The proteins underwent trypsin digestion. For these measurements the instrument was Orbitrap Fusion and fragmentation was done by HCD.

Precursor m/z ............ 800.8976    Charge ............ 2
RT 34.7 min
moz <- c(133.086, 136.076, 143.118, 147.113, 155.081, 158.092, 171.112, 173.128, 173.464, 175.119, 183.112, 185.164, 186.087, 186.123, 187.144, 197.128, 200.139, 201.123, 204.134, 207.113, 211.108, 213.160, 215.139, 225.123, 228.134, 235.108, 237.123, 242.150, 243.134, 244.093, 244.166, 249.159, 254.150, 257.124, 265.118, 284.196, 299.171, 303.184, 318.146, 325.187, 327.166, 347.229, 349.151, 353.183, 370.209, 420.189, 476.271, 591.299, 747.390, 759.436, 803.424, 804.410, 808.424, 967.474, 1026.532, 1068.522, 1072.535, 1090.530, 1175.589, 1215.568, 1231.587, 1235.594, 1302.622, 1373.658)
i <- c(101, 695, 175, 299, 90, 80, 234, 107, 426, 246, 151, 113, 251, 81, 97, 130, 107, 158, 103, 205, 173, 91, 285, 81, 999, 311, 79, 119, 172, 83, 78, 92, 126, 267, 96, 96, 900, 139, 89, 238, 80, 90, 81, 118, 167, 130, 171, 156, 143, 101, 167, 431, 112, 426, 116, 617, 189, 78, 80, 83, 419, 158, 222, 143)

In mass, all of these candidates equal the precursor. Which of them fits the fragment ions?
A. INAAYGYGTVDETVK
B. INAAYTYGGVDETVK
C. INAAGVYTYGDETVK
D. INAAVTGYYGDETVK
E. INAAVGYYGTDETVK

The answer is B. Matched b and y ions stand at 11 for A, 14 for B, 10 for C, 10 for D and 10 for E.

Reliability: 0.99
Peaks accounted for: Imm-Y (136.076) | y1 (147.113) | int(NA-CO) (158.092) | int(TV-CO) (173.128) | int(TV-H2O) (183.112) | int(NA) (186.087) | a2 (200.139) | int(TV) (201.123) | int(AY-CO) (207.113) | b2-NH3 (211.108) | b2 (228.134) | int(AY) (235.108) | int(YT-CO) (237.123) | int(NAA) (257.124) | int(YT) (265.118) | b3 (299.171) | y3 (347.229) | b4-NH3 (353.183) | b4 (370.209) | int(NAAY) (420.189) | y4 (476.271) | y5 (591.299) | y7 (747.390) | y8 (804.410) | y9 (967.474) | y10 (1068.522) | y11 (1231.587) | y12 (1302.622) | y13 (1373.658)